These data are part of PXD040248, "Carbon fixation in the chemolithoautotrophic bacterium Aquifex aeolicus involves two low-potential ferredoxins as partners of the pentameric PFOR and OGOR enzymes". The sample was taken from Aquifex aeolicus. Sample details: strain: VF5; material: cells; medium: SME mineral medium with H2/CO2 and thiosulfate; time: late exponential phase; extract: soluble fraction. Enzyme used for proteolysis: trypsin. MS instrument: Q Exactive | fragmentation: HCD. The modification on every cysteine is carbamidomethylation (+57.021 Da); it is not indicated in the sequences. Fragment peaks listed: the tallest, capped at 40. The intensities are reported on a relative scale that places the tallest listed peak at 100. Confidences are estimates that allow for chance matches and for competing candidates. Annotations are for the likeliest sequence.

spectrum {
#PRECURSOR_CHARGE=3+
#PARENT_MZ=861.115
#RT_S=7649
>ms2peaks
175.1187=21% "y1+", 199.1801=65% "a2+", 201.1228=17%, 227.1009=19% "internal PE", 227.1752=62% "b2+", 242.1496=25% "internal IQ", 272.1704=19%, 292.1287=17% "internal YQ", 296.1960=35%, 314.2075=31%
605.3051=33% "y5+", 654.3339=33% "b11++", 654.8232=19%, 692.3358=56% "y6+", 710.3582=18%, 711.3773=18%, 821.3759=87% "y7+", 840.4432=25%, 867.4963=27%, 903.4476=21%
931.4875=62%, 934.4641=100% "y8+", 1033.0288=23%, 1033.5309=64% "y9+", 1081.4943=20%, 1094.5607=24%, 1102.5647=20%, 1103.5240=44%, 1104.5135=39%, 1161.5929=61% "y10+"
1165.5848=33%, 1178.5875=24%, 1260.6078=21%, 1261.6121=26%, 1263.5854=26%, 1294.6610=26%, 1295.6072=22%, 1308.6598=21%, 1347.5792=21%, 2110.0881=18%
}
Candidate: ILYQGKSPYQEIQVIESPEFGR
Probability correct: 90%
Mods: none; Chemical formula: C118H181N29O36; Share of listed intensity explained: 48%; Bond coverage: 9 of 21; Taxon: Aquifex aeolicus; Precursor neutral mass: 2580.323 Da